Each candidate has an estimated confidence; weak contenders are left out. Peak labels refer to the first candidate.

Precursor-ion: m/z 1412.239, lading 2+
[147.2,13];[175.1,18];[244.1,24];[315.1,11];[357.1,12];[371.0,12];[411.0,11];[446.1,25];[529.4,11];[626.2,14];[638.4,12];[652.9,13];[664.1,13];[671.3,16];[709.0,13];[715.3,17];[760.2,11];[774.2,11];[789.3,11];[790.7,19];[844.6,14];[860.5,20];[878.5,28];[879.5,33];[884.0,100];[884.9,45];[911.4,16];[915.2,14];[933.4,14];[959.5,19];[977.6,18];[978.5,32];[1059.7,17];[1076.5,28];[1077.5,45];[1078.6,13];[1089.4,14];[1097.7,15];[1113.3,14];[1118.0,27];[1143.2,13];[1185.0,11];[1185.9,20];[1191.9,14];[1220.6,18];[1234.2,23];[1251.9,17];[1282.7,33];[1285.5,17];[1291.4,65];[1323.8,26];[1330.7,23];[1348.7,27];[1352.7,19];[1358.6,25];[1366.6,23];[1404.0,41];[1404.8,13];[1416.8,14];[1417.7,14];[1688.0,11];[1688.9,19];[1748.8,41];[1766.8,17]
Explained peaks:
ion	m/z
y1 +K	147.2
y2 +P	244.1
y3 +L	357.1
y5 +AT	529.4
y7 +FN	790.7
y11	1220.6
b3 +EKG	315.1
b8	878.5
b9 +V	977.6
b10 +V	1076.5
b23^2	1234.2
b8-H2O	860.5
b9-H2O	959.5
b10-NH3	1059.7
a6	638.4
Proposed peptides: {"EKGYTSLVVVPVGHHSVEDFNATLPK": 0.90}
Mods: none; Intensity explained: 20%; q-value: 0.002; Neutral mass: 2822.463 Da; Order taken from the database: E1-G3, Y4-V8, P11-H15, S16-D19, F20-N21, A22-T23

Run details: Digest: trypsin. Mass spectrometer Orbitrap Fusion, fragmentation HCD. MS2 resolution: low (0.5 m/z tolerance).